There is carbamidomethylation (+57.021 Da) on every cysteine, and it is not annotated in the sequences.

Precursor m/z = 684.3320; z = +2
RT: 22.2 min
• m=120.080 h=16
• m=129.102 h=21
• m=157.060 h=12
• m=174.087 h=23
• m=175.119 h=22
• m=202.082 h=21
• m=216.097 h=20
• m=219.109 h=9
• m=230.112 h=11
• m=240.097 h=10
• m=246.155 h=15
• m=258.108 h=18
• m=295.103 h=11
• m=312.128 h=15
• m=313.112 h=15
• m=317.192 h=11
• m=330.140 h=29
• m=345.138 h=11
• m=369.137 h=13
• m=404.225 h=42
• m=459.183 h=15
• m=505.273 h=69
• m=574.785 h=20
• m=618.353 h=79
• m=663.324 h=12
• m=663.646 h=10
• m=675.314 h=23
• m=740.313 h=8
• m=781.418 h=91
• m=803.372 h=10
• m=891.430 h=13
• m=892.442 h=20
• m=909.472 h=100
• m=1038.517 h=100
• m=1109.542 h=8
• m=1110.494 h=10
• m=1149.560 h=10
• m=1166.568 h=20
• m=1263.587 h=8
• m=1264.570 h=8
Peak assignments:
- 175.119: y1
- 246.155: y2
- 317.192: y3
- 404.225: y4
- 505.273: y5
- 618.353: y6
- 781.418: y7
- 909.472: y8
- 1038.517: y9
- 1166.568: y10
- 202.082: b2
- 330.140: b3
- 459.183: b4
- 892.442: y8-NH3
- 1149.560: y10-NH3
- 574.785: y10-H2O(2+)
- 312.128: b3-H2O
- 313.112: b3-NH3
- 174.087: a2
- 675.314: parent-H2O(2+)
- 216.097: int SQ
- 230.112: int SAA
- 240.097: int QE-H2O
- 258.108: int QE
- 345.138: int SQE
Likeliest peptide: NSQEQYLTSAAR
Match probability: 0.99
Mods: none | Elemental formula: C56H90N18O22 | Precursor error: +1.3 ppm | Matched intensity: 83% | Bonds covered: 10 of 11 | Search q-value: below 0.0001 | Neutral mass: 1366.649 Da

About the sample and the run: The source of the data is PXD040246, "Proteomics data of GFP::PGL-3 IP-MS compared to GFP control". Taxonomy: Caenorhabditis elegans. Sample details: material: embryos; treatment: heat stress (26 °C); extract: GFP-Trap immunoprecipitation. Proteolytic enzyme: trypsin. Instrument: Orbitrap Exploris 480 (fragmentation by HCD).